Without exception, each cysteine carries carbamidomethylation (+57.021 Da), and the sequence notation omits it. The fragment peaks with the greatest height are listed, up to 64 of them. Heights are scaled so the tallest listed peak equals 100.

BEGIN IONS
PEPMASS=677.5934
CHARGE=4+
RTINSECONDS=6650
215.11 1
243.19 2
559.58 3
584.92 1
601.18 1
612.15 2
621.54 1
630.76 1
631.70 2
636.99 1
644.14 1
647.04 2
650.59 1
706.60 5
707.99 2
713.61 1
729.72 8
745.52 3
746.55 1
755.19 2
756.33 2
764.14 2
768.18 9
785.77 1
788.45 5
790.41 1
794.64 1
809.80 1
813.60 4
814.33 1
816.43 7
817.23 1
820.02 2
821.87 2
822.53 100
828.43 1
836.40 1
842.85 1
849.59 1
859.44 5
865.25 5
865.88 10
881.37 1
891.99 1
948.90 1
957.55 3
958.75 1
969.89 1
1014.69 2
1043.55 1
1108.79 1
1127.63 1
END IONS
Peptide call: IEYDTFGELKVPNDKYYGAQTVR via the M+1 peak
Est. probability: 0.60
Also possible: IEYDTFGELKVPN[+0.9840]DKYYGAQTVR (prob. 0.20)
Peak assignments, assuming the first:
mz,ion
822.53,y(21)^3
768.18,y(20)^3
729.72,y(19)^3 or b(19)-H2O^3
865.25,y(22)^3
706.60,y(12)^2
957.55,y(8)
647.04,y(17)^3
958.75,y(8) 13C

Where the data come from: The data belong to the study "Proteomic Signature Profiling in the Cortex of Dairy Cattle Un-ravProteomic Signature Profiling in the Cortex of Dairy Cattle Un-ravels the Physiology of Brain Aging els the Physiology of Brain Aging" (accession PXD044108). The material is from Bos taurus. Conditions of this sample: material: brain cortex; health: healthy; treatment: adult (7-12 years). Digest: trypsin. Instrument = LTQ Orbitrap; fragmentation = CID. Fragment masses are of low resolution, good to about 0.5 m/z.